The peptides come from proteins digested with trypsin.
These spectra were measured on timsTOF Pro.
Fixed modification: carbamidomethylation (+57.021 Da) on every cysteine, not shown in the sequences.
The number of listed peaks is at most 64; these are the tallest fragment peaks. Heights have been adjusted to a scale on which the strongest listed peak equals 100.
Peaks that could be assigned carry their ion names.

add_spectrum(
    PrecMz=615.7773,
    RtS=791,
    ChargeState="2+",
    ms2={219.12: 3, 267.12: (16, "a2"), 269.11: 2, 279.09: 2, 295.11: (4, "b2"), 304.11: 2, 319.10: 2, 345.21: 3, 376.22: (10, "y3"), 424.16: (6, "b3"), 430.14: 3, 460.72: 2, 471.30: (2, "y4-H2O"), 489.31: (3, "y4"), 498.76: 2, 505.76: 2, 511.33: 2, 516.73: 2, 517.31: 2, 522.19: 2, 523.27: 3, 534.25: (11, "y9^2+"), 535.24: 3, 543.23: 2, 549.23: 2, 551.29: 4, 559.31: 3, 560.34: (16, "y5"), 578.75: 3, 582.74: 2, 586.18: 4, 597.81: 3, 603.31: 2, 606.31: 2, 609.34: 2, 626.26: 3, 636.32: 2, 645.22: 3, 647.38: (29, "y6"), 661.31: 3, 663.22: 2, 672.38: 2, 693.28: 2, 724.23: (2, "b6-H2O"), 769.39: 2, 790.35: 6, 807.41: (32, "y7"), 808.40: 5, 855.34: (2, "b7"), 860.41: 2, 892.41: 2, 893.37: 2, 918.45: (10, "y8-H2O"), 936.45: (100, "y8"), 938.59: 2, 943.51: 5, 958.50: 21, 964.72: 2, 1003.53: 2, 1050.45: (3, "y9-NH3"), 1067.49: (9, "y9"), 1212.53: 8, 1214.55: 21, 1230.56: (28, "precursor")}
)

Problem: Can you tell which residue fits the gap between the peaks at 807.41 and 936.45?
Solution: They sit 129.04 apart, and that matches glutamate (E) (residue mass 129.04).

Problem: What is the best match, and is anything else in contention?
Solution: YMECSALTQK (confidence 99%)

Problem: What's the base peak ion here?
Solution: At m/z 936.45: y8, corresponding to the last 8 residues (ECSALTQK), charge 1+.

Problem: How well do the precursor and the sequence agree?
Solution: Theory gives m/z 615.7783; the error is then -1.6 ppm.

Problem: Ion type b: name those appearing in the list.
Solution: b2, b3 and b7.

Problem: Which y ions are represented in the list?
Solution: y3, y4, y5, y6, y7, y8 and y9.